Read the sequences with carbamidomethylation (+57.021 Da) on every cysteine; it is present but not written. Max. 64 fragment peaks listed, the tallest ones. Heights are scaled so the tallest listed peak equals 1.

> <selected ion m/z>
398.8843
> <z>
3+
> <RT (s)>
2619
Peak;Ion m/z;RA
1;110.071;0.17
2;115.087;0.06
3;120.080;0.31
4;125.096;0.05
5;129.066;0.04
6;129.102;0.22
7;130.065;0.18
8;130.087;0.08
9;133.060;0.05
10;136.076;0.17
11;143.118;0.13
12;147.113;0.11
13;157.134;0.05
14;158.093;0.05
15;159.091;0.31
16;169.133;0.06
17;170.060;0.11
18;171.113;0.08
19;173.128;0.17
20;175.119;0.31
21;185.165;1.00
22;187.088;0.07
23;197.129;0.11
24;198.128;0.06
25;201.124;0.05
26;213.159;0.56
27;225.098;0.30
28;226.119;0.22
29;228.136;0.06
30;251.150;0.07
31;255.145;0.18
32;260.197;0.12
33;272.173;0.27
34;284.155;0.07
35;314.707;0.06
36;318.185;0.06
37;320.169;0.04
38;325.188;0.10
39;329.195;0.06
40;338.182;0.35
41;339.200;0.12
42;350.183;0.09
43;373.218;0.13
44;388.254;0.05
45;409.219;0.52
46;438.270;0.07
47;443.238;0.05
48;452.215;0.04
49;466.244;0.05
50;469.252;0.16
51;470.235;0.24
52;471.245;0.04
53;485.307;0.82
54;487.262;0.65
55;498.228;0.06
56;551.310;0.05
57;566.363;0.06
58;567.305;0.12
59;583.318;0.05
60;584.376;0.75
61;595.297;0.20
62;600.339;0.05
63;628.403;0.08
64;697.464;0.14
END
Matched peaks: 110.071 = Imm-H, 158.093 = y1-NH3, 159.091 = Imm-W, 175.119 = y1, 225.098 = b2, 255.145 = y2-NH3, 272.173 = y2, 320.169 = b3-H2O, 338.182 = b3, 373.218 = y3, 409.219 = b4, 469.252 = y4-H2O, 470.235 = y4-NH3, 487.262 = y4, 567.305 = a5, 583.318 = y5-NH3, 595.297 = b5
Call: SHLAWINTPR
Confidence: confident
Other contenders: none found
Mods: none
Formula: C54H83N17O14
Monoisotopic mass: 1193.6305 Da
Mass error: +0.4 ppm
Backbone bonds with an ion: 8 of 9
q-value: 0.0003
Protein's organism: Homo sapiens
Neutral mass: 1193.631 Da
Specificity: one end was not made by the enzyme
Stretches of unproven order: S1-H2

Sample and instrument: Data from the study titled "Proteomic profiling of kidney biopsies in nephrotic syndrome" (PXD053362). The sample material stems from Homo sapiens. Sample details: material: laser-microdissected kidney biopsy tissue (FFPE); clinical group: idiopathic nephrotic syndrome. The protease here was trypsin. Which instrument and fragmentation? Orbitrap Exploris 480 and HCD.